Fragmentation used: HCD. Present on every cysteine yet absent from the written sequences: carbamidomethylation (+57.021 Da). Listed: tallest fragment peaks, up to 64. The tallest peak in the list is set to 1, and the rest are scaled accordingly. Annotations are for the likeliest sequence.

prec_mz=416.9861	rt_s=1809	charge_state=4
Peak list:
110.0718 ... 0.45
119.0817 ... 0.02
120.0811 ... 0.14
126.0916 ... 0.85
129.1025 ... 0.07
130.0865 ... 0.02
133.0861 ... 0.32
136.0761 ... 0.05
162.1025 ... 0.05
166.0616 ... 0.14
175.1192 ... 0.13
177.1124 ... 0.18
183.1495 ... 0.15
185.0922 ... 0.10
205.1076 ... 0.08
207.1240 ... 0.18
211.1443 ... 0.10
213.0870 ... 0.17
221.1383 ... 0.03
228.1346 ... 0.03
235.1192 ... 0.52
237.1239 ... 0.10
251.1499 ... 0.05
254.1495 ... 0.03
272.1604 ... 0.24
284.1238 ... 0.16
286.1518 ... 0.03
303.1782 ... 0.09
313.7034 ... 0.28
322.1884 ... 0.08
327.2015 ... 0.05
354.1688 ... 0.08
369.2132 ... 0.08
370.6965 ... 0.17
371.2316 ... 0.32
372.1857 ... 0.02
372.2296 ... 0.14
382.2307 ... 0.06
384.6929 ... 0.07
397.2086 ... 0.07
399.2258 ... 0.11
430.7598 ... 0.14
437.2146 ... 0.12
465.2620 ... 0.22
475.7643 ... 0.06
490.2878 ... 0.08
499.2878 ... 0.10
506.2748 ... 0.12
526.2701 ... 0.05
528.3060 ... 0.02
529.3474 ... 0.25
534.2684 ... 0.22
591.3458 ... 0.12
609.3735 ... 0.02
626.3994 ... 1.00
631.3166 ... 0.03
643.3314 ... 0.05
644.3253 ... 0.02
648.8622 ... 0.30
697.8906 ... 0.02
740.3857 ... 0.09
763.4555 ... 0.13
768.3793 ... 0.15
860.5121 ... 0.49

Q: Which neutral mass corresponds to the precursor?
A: By the relation M = (m/z − 1.00728) × 4, M is 1663.915 Da.

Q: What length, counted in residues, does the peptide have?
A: The peptide has 14 residues.

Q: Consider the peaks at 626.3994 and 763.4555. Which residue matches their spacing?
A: The spacing of 137.0561 matches histidine (H), whose residue mass is 137.0589.

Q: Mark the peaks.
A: 175.1192 y1 +R | 303.1782 y2 +Q | 529.3474 y4 +LL | 626.3994 y5 +P | 313.7034 y5++ | 763.4555 y6 +H | 382.2307 y6++ | 860.5121 y7 +P | 430.7598 y7++ | 499.2878 y8++ +H | 591.3458 y10++ +AI | 648.8622 y11++ +D | 465.2620 y12+++ +P | 272.1604 b2 +[Acetyl]-TK | 369.2132 b3 +P | 286.1518 y2-NH3 | 609.3735 y5-NH3 | 254.1495 b2-H2O | 183.1495 PL-CO internal | 185.0922 PD-CO internal | 207.1240 HP-CO internal | 211.1443 PL internal | 213.0870 PD internal | 235.1192 HP internal | 251.1499 IH internal | 284.1238 PDA internal | 322.1884 AIH internal | 397.2086 PDAI internal | 437.2146 DAIH internal | 534.2684 PDAIH internal | 631.3166 PDAIHP internal | 110.0718 H immonium

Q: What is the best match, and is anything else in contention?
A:
1. [Acetyl]-TKPDAIHPHPLLQR (confident)